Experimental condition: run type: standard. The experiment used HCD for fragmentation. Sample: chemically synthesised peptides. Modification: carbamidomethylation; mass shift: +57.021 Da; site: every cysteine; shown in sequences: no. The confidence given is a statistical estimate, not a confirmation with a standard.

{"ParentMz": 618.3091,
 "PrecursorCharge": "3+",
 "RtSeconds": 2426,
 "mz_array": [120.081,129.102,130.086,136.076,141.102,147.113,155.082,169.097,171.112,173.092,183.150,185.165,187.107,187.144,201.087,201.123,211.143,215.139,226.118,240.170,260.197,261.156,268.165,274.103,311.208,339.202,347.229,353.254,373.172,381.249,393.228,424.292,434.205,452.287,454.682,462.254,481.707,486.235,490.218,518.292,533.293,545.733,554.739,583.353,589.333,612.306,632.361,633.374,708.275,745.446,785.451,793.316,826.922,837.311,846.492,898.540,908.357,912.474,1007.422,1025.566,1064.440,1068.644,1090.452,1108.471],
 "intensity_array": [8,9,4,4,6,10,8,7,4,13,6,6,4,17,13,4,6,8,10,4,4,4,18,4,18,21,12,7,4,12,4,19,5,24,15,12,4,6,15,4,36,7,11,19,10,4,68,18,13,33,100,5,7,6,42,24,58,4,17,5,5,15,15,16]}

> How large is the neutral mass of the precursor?
With 1.00728 as the proton mass, (m/z − 1.00728) × 3 = 1851.905 Da.

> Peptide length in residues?
Length: 16 residues.

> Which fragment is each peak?
y1 147.113, y2 260.197, y3 347.229, y4 462.254, y5 533.293, y6 632.361, y7 745.446, y8 846.492, y14++ 826.922, b2 201.087, b4 486.235, b7 908.357, b7++ 454.682, b8 1007.422, b9 1108.471, b9++ 554.739, y1-H2O 129.102, y1-NH3 130.086, b9-H2O 1090.452, b9-H2O++ 545.733, a2 173.092, precursor-H2O+++ 612.306, internal VA 171.112, internal TI-CO 187.144, internal VT 201.123, internal TI 215.139, internal ADS 274.103, internal VADS 373.172, imm(F) 120.081

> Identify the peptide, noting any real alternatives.
AEERFCDVTIVADSLK, very strong

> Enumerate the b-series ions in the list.
b2, b4, b7, b8 and b9.

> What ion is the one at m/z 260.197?
It is y2 at m/z 260.197: the last 2 residues (LK), charge 1+.

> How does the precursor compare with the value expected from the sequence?
A theoretical m/z of 618.3085 puts the error at +1.0 ppm.